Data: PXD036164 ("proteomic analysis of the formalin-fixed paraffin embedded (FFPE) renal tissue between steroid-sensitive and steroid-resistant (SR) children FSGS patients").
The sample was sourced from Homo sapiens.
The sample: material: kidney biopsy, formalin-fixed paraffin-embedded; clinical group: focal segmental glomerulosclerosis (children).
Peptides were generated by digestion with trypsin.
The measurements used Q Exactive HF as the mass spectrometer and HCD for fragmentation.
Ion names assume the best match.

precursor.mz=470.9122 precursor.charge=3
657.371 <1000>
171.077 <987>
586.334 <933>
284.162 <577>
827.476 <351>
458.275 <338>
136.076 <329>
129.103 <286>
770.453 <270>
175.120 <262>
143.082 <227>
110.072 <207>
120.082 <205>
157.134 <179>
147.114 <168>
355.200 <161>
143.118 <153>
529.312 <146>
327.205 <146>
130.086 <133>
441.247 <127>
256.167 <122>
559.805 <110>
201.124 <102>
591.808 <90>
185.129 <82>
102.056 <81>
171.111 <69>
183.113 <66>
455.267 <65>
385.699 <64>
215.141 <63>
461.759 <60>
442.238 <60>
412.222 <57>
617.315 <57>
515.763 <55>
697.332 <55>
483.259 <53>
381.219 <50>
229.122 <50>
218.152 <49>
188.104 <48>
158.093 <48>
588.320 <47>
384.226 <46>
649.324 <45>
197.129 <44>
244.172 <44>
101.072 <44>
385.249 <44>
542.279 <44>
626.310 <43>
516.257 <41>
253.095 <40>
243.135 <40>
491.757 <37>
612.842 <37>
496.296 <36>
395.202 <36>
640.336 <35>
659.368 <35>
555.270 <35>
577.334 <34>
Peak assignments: y1 +K 147.114, y2 +A 218.152, y3 +Y 381.219, y9(2+) 591.808, y10(2+) +D 649.324, b2 +LD 229.122, b6(2+) 385.699, b7(2+) +L 442.238, b8(2+) +M[Oxidation] 515.763, y1-18 129.103, y1-17 130.086, y9-64(2+) 559.805, a2 201.124, immonium H 110.072, immonium F 120.082, immonium Y 136.076
Best candidate: LDHK[Methyl]FDLM[Oxidation]YAK
Est. probability: 70%
Neutral mass: 1409.715 Da